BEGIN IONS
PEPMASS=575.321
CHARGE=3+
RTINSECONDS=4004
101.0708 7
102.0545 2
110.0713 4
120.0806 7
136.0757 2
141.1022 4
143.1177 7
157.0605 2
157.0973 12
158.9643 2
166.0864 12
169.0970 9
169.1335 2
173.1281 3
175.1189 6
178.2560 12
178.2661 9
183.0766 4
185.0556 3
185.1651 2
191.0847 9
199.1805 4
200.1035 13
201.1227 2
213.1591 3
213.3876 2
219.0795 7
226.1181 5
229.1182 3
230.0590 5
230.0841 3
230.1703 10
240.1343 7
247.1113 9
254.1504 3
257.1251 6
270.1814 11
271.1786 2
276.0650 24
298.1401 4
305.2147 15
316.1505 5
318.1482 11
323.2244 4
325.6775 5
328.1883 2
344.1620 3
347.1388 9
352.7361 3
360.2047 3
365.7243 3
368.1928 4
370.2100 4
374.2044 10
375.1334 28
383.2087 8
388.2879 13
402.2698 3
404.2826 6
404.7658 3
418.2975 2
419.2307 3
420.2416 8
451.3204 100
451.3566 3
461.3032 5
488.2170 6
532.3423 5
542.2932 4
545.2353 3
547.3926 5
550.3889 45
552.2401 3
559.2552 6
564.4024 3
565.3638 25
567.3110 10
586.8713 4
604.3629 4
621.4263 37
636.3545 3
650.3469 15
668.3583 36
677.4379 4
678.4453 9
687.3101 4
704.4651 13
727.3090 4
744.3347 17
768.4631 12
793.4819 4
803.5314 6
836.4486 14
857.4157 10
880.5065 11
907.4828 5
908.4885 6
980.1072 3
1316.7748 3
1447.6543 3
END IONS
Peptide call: C[Carbamidomethyl]DVIAQGIVM[Oxidation]AVK[TMTpro]
Conf.: 0.99
Mods: carbamidomethylation on C1, oxidation on M10 and a TMTpro tag on K13
Formula: C68[13C]7H131N17[15N]2O22S2
Calculated mass: 1722.9333 Da
Share of listed intensity explained: 44%
Protein match: Succinate--CoA ligase [ADP-forming] subunit beta, mitochondrial (Sucla2, Q9Z2I9)
Position in protein: 384-396
Organism: Mus musculus
Neutral mass: 1722.941 Da
Explained peaks:
101.0708: imm Q
257.1251: internal AQG
270.1814: internal GIV
276.0650: b2
305.2147: tag ion
318.1482: internal VM[Oxidation]A
328.1883: internal DVI
347.1388: a3
370.2100: internal IAQG
375.1334: b3
451.3204: y1
488.2170: b4
550.3889: y2
559.2552: b5
621.4263: y3
687.3101: b6
704.4651: y4-CH4SO
727.3090: b7-NH3
744.3347: b7
768.4631: y4
803.5314: y5-CH4SO
857.4157: b8

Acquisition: Organism of origin: Mus musculus. Recorded for this sample: material: heart. Protein cleavage by trypsin. The peptide ions were fragmented by HCD; the mass spectrometer was Orbitrap Fusion Lumos.